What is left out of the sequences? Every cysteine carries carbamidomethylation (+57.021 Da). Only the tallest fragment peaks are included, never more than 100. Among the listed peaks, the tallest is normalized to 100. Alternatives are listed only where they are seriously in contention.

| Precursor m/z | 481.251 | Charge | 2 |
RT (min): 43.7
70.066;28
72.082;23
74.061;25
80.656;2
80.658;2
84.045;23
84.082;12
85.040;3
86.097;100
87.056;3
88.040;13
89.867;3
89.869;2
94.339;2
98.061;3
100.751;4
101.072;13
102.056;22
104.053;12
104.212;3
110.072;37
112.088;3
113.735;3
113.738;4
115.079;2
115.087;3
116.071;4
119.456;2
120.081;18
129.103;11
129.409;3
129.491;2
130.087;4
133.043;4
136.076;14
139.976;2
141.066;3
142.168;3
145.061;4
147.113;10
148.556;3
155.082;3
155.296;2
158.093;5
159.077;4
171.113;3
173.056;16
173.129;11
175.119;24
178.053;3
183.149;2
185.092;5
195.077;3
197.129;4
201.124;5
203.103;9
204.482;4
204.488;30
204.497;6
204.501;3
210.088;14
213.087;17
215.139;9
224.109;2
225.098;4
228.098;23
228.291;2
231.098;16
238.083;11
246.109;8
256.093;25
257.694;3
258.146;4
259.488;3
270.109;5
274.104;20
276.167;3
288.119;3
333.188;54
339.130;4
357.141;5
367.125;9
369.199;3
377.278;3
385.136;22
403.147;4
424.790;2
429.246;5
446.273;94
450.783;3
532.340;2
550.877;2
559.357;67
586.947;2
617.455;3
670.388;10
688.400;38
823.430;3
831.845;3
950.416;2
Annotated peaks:
74.061,immonium T
84.045,immonium E-18
86.097,immonium L/I
88.040,a1
102.056,immonium E
112.088,immonium R-17
141.066,internal-GT-18
145.061,a2
158.093,y1-17
159.077,internal-GT
171.113,internal-LG
173.056,b2
175.119,y1
203.103,internal-TE-28
213.087,internal-TE-18
231.098,internal-TE
246.109,a3
256.093,b3-18
270.109,internal-GTE-18
274.104,b3
276.167,y2
288.119,internal-GTE
333.188,y3
385.136,b4-18
403.147,b4
429.246,y4-17
446.273,y4
559.357,y5
670.388,y6-18
688.400,y6
Best hit: DGTEILGTR, secure, 99%
Mods: none | Formula: C39H68N12O16 | Monoisotopic mass: 960.4876 Da | Explained intensity: 59% | Observed mass: 960.487 Da | Order taken from the database: D1-G2

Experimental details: Protein cleavage by trypsin. MS used: Q Exactive.